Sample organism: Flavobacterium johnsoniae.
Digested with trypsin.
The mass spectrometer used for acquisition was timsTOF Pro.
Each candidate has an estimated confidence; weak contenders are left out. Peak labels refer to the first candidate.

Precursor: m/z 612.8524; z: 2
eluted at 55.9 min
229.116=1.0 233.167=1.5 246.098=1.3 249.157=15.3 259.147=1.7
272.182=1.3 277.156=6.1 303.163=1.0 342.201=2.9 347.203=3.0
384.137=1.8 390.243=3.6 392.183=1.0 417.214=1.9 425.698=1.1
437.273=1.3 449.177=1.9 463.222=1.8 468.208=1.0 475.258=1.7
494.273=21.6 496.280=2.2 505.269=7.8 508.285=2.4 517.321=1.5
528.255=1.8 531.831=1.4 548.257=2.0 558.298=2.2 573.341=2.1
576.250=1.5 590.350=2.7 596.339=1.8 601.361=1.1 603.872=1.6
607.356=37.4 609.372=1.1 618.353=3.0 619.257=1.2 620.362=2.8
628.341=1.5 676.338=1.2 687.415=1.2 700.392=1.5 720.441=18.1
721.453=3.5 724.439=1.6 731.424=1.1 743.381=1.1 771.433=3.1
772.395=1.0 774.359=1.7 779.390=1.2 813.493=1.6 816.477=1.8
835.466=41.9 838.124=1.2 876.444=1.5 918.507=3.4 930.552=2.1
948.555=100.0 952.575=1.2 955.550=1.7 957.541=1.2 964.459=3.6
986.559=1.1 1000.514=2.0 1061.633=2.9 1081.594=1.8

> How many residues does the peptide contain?
Residue count: 10.

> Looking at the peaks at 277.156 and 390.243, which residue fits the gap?
Gap of 113.087 observed, consistent with residue mass 113.084 for leucine or isoleucine (L/I).

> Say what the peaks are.
347.203 y3
494.273 y4
607.356 y5
720.441 y6
835.466 y7
948.555 y8
1061.633 y9
277.156 b2
390.243 b3
505.269 b4
618.353 b5
731.424 b6
930.552 y8-H2O
259.147 b2-H2O
249.157 a2
342.201 ILD internal

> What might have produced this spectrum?
YILDIIFATR
Certainty: 0.99
Next best: none

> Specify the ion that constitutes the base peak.
Ion y8 is the peak at m/z 948.555: the last 8 residues (LDIIFATR), charge 1+.